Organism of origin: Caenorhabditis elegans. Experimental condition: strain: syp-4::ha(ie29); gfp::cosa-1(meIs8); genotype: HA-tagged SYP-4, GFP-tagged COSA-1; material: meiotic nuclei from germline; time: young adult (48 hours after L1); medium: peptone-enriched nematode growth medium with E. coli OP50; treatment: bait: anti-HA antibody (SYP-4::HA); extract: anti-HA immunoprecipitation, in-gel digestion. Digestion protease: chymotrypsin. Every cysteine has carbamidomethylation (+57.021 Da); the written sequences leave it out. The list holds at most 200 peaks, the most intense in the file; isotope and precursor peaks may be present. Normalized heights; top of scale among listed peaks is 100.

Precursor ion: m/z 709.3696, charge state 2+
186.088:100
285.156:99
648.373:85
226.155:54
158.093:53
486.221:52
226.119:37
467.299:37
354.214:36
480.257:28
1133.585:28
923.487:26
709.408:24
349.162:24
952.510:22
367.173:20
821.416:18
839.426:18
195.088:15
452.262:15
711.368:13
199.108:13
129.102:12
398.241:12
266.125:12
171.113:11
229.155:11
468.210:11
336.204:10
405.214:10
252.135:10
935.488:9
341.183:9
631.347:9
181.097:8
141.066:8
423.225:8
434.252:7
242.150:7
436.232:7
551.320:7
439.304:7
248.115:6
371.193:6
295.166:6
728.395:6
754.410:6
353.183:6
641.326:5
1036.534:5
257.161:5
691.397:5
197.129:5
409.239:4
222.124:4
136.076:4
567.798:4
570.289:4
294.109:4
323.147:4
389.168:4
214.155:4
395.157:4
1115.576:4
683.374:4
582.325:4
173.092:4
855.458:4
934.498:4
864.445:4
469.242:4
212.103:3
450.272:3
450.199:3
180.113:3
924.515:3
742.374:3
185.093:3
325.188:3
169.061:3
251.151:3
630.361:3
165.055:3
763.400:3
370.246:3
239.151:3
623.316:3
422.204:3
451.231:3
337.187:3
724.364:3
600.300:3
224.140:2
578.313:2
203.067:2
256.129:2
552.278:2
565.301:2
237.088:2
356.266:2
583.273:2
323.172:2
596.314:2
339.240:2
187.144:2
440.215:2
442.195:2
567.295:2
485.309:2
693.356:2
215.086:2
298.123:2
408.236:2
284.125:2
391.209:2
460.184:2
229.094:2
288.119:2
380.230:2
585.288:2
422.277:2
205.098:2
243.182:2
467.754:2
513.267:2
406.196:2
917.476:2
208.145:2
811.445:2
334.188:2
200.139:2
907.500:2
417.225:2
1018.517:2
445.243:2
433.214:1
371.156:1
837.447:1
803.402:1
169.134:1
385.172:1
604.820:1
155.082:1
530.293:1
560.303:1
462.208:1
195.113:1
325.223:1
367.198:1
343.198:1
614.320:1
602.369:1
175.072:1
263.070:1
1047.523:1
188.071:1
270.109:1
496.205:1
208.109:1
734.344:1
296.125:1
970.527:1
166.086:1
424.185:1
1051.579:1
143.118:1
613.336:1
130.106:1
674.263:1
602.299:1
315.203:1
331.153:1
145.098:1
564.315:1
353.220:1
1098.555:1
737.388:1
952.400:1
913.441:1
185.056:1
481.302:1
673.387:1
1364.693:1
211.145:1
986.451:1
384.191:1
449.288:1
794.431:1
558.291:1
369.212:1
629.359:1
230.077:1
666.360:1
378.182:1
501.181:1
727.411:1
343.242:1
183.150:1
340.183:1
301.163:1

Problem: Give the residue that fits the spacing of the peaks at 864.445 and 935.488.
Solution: The gap comes to 71.043. The residue that fits is alanine (A), residue mass 71.037.

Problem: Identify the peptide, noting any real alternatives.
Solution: NAVPTATDPKQLY
Probability correct: 0.99

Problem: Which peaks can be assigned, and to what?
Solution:
295.166: y2
423.225: y3
551.320: y4
648.373: y5
763.400: y6
864.445: y7
935.488: y8
1036.534: y9
1133.585: y10
567.295: y10++
186.088: b2
285.156: b3
405.214: y3-H2O
406.196: y3-NH3
631.347: y5-NH3
917.476: y8-H2O
1018.517: y9-H2O
1115.576: y10-H2O
558.291: y10-H2O++
169.061: b2-NH3
158.093: a2
257.161: a3
270.109: internal ATD-H2O
288.119: internal ATD
341.183: internal DPK
354.214: internal PKQ
369.212: internal AVPT
370.246: internal KQL
371.193: internal PTAT
385.172: internal ATDP
389.168: internal TATD
467.299: internal PKQL
469.242: internal DPKQ
486.221: internal PTATD
583.273: internal PTATDP
136.076: immonium Y

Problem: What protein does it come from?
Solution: DNA-directed RNA polymerases I and III subunit RPAC1 (rpac-40, Q9UAY9), residues 171 to 183.

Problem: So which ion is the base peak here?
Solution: The peak at m/z 186.088 is the ion b2, which here means the first 2 residues (NA), charge 1+.